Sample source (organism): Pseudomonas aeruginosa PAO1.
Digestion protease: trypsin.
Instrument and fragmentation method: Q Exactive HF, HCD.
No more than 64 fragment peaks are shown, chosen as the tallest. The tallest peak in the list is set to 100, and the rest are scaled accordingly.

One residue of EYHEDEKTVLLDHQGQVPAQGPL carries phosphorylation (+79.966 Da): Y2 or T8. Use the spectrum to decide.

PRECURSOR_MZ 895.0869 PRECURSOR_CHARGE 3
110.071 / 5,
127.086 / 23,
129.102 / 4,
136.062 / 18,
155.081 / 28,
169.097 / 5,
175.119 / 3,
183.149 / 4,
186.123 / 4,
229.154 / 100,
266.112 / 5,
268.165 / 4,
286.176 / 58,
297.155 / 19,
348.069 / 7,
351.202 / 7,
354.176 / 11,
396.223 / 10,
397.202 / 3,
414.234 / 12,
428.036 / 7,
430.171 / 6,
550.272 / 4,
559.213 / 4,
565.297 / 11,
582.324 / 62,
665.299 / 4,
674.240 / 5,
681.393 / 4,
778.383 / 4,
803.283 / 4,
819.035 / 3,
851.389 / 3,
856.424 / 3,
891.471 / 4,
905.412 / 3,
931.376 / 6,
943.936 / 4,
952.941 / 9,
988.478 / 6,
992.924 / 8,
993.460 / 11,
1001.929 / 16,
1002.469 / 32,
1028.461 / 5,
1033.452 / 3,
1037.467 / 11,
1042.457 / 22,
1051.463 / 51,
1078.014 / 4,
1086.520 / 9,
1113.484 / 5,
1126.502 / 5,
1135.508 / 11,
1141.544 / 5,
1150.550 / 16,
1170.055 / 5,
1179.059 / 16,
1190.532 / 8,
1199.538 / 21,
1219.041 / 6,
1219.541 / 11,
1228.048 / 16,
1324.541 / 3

What is seen for b3 at 430.171, b5 at 674.240 and b7 at 931.376 fits T8 and does not fit Y2. Answer: T8 (EYHEDEKT[+79.9663]VLLDHQGQVPAQGPL).

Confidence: 99%
What each peak is: 110.071 = imm. H | 127.086 = int GP-CO | 155.081 = int GP | 169.097 = int PA | 229.154 = y2 | 268.165 = y3-H2O | 286.176 = y3 | 297.155 = int PAQ | 354.176 = int PAQG | 396.223 = y4-H2O | 414.234 = y4 | 430.171 = b3 | 559.213 = b4 | 565.297 = y6-NH3 | 582.324 = y6 | 674.240 = b5 | 681.393 = y7 | 803.283 = b6 | 931.376 = b7 | 952.941 = b16-H3PO4 2+ | 992.924 = b16-H2O 2+ | 1001.929 = b16 2+ | 1002.469 = b17-H3PO4 2+ | 1042.457 = b17-H2O 2+ | 1051.463 = b17 2+ | 1086.520 = b19-H3PO4 2+ | 1113.484 = b9-H3PO4 | 1126.502 = b19-H2O 2+ | 1135.508 = b19 2+ | 1150.550 = b20-H3PO4 2+ | 1179.059 = b21-H3PO4 2+ | 1190.532 = b20-H2O 2+ | 1199.538 = b20 2+ | 1219.041 = b21-H2O 2+ | 1219.541 = b21-NH3 2+ | 1228.048 = b21 2+ | 1324.541 = b10